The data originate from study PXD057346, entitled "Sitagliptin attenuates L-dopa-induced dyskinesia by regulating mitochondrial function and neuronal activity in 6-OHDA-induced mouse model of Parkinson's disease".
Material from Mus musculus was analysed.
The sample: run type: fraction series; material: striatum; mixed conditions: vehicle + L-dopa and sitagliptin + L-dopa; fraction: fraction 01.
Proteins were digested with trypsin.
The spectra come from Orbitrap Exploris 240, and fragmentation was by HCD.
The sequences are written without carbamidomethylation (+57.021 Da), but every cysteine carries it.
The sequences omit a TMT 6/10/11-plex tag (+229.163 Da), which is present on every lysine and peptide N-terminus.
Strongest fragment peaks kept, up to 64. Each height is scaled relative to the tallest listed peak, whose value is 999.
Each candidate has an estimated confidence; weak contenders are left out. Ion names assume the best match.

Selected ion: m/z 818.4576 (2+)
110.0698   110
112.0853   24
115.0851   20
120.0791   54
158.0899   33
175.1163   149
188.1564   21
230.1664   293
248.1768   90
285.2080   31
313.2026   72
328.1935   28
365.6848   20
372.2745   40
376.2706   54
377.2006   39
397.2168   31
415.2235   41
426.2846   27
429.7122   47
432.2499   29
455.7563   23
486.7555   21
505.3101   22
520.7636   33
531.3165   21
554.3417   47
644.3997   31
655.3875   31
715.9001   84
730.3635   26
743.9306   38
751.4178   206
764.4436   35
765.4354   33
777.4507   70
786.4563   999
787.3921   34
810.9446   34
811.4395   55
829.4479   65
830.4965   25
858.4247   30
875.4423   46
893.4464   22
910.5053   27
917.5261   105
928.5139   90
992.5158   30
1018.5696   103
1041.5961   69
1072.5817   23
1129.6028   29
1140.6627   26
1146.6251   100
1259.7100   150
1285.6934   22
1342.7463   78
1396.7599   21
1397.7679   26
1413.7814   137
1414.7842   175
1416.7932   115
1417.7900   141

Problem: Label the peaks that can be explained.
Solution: imm. R-NH3 = 112.0853; y1-NH3 = 158.0899; y1 = 175.1163; whole tag = 230.1664; y3-NH3 = 328.1935; b1 = 377.2006; y4-NH3 = 415.2235; b2-CH4SO = 426.2846; y4 = 432.2499; y5 = 531.3165; b3-CH4SO = 554.3417; y6 = 644.3997; b4-CH4SO = 655.3875; precursor-CH4SO++ = 786.4563; b6-CH4SO = 829.4479; y8 = 830.4965; b6-H2O = 875.4423; b6 = 893.4464; y9 = 917.5261; b7-CH4SO = 928.5139; b7 = 992.5158; y10 = 1018.5696; b8-CH4SO = 1041.5961; y11-NH3 = 1129.6028; b9-CH4SO = 1140.6627; y11 = 1146.6251; y12 = 1259.7100

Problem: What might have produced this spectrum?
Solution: M[Oxidation]LQTSSVLVSGLR, near certain